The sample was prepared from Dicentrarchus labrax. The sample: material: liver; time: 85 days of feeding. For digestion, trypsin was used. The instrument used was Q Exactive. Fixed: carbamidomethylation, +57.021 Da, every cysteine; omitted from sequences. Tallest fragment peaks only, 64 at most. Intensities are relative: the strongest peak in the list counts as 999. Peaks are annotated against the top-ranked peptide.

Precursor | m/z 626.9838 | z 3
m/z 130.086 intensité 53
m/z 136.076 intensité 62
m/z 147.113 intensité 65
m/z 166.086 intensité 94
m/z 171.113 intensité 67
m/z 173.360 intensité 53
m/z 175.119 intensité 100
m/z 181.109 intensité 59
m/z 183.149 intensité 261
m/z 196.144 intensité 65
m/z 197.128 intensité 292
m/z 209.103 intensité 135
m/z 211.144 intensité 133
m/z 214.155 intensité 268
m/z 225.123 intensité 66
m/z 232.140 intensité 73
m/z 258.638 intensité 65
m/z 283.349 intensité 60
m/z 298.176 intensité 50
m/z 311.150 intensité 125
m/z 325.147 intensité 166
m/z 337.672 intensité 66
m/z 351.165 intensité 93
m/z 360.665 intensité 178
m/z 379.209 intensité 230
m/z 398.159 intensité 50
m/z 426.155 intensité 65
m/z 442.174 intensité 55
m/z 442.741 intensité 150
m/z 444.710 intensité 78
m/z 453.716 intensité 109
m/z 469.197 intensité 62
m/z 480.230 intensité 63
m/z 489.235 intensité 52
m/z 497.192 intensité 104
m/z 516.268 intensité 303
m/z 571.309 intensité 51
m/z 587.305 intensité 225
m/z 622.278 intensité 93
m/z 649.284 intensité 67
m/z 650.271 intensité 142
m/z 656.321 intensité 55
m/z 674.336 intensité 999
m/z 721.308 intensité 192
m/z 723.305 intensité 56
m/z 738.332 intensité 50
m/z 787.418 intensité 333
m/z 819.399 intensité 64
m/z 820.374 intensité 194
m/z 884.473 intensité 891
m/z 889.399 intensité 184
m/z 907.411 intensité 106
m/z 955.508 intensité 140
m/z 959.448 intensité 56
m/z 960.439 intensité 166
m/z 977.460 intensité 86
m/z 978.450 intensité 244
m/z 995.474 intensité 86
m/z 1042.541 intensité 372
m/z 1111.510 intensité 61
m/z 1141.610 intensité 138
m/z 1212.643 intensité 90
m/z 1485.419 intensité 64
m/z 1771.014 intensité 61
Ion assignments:
- y1 +R, 175.12
- y2 +G, 232.14
- y3 +F, 379.21
- y4 +H, 516.27
- y4++, 258.64
- y5 +A, 587.31
- y6 +S, 674.34
- y6++, 337.67
- y7 +L, 787.42
- y8 +P, 884.47
- y8++, 442.74
- y9 +A, 955.51
- y10 +S, 1042.54
- y11 +V, 1141.61
- y11++, 571.31
- y12 +A, 1212.64
- y16++, 819.40
- b7, 738.33
- b10 +VSA, 995.47
- y6-H2O, 656.32
- b2-NH3, 225.12
- b4-NH3, 442.17
- b6-H2O, 649.28
- b6-NH3, 650.27
- b6-H2O++, 325.15
- b7-NH3, 721.31
- b7-H2O++, 360.67
- b8-NH3, 820.37
- b9-NH3, 907.41
- b9-H2O++, 453.72
- b10-H2O, 977.46
- b10-NH3, 978.45
- b10-H2O++, 489.24
- a2, 214.16
- int. LG, 171.11
- int. AH-CO, 181.11
- int. PL-CO, 183.15
- int. AH, 209.10
- int. PL, 211.14
- int. PLS, 298.18
- int. GCAH, 426.16
Best match: QLGCAHAVSAPLSAHFGR
Assignment confidence: very strong
Mods: only the fixed ones; Formula: C81H127N27O23S; Precursor mass error: -1.2 ppm; Bonds covered: 13 of 17; Organism: Dicentrarchus labrax